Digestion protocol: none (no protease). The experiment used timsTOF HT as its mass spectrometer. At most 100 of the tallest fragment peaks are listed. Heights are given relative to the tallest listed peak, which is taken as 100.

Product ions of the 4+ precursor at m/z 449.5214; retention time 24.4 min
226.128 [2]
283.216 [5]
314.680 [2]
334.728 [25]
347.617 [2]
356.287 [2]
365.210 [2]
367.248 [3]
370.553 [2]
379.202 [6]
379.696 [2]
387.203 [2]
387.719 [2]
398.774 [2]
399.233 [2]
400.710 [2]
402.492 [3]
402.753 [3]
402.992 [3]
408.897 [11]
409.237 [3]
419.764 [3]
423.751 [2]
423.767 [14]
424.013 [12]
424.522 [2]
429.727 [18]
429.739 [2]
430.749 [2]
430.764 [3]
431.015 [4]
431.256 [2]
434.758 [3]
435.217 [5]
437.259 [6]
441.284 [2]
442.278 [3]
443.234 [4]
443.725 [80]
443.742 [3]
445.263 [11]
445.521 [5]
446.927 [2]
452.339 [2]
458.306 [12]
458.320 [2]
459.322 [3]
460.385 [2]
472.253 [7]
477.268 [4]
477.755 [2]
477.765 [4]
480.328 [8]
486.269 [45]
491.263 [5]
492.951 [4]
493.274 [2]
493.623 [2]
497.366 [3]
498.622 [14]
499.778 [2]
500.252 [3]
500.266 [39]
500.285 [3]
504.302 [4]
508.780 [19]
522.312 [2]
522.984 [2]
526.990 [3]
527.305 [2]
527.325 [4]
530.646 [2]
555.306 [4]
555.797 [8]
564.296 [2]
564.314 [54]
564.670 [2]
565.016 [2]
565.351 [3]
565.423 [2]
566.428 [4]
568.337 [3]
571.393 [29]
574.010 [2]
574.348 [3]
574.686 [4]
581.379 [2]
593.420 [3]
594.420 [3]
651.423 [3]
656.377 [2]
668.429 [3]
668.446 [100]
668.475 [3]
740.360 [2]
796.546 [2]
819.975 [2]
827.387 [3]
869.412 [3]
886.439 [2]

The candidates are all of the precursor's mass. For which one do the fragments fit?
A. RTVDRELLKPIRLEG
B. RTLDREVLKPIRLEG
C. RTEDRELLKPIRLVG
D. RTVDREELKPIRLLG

Select D (RTVDREELKPIRLLG). Matched b and y ions: 5 for A, 3 for B, 3 for C and 17 for D.

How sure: 99%
Assigned peaks: 314.680 [b5 2+], 334.728 [y6 2+], 367.248 [internal PIR], 379.202 [b6 2+], 398.774 [y7 2+], 408.897 [b10 3+], 435.217 [b7-NH3 2+], 441.284 [y4-NH3], 443.725 [b7 2+], 445.263 [parent-NH3 4+], 458.306 [y4], 472.253 [b4], 480.328 [internal PIRL], 491.263 [b8-H2O 2+], 498.622 [b12 3+], 500.266 [b8 2+], 555.306 [b9-H2O 2+], 555.797 [b9-NH3 2+], 564.314 [b9 2+], 571.393 [y5], 574.010 [b14 3+], 574.348 [b14 3+ 13C], 574.686 [b14 3+ 13C2], 651.423 [y6-NH3], 668.446 [y6], 740.360 [b6-NH3], 796.546 [y7], 819.975 [y14 2+], 869.412 [b7-NH3], 886.439 [b7]